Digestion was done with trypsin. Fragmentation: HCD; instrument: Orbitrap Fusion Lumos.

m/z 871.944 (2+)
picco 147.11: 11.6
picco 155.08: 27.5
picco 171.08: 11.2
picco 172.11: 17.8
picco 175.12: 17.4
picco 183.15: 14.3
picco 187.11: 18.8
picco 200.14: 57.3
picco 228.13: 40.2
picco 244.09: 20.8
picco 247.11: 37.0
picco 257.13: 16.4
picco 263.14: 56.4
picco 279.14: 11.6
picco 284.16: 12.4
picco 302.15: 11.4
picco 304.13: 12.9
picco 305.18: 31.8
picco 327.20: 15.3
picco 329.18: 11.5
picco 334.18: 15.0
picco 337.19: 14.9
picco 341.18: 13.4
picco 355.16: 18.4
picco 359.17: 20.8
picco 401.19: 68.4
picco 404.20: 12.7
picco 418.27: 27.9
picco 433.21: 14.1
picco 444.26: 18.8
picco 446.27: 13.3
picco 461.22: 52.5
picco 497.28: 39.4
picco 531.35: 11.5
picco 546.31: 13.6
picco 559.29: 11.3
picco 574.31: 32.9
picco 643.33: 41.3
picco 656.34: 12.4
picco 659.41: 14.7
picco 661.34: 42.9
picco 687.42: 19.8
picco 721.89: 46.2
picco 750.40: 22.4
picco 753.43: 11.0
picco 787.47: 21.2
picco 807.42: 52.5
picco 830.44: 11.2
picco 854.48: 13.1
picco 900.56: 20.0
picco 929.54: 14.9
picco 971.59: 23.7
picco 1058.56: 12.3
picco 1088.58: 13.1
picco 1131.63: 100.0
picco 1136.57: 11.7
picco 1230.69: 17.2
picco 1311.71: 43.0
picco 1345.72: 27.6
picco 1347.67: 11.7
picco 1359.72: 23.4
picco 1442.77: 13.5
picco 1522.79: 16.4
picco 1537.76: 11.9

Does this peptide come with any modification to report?
Modified: yes (deamidation on N5 and carbamidomethylation on C7).

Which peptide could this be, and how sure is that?
DQGPN[+0.9840]VC[+57.0215]ALQQILGTK
Probability: 0.99

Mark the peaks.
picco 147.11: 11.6 y1
picco 155.08: 27.5 ?
picco 171.08: 11.2 ?
picco 172.11: 17.8 ?
picco 175.12: 17.4 ?
picco 183.15: 14.3 ?
picco 187.11: 18.8 ?
picco 200.14: 57.3 ?
picco 228.13: 40.2 ?
picco 244.09: 20.8 b2
picco 247.11: 37.0 ?
picco 257.13: 16.4 ?
picco 263.14: 56.4 ?
picco 279.14: 11.6 ?
picco 284.16: 12.4 ?
picco 302.15: 11.4 ?
picco 304.13: 12.9 ?
picco 305.18: 31.8 y3
picco 327.20: 15.3 ?
picco 329.18: 11.5 ?
picco 334.18: 15.0 ?
picco 337.19: 14.9 ?
picco 341.18: 13.4 ?
picco 355.16: 18.4 ?
picco 359.17: 20.8 ?
picco 401.19: 68.4 ?
picco 404.20: 12.7 ?
picco 418.27: 27.9 y4
picco 433.21: 14.1 ?
picco 444.26: 18.8 ?
picco 446.27: 13.3 ?
picco 461.22: 52.5 ?
picco 497.28: 39.4 ?
picco 531.35: 11.5 y5
picco 546.31: 13.6 ?
picco 559.29: 11.3 ?
picco 574.31: 32.9 ?
picco 643.33: 41.3 ?
picco 656.34: 12.4 ?
picco 659.41: 14.7 y6
picco 661.34: 42.9 ?
picco 687.42: 19.8 ?
picco 721.89: 46.2 y13(2+)
picco 750.40: 22.4 y14(2+)
picco 753.43: 11.0 ?
picco 787.47: 21.2 y7
picco 807.42: 52.5 ?
picco 830.44: 11.2 ?
picco 854.48: 13.1 ?
picco 900.56: 20.0 y8
picco 929.54: 14.9 ?
picco 971.59: 23.7 y9
picco 1058.56: 12.3 ?
picco 1088.58: 13.1 ?
picco 1131.63: 100.0 y10
picco 1136.57: 11.7 ?
picco 1230.69: 17.2 y11
picco 1311.71: 43.0 ?
picco 1345.72: 27.6 y12
picco 1347.67: 11.7 ?
picco 1359.72: 23.4 ?
picco 1442.77: 13.5 y13
picco 1522.79: 16.4 ?
picco 1537.76: 11.9 ?

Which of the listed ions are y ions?
y1, y3, y4, y5, y6, y7, y8, y9, y10, y11, y12, y13 and y14.

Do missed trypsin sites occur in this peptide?
Missed cleavages: none.

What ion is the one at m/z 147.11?
The peak at m/z 147.11 belongs to y1, i.e. the last residue (K), charge 1+.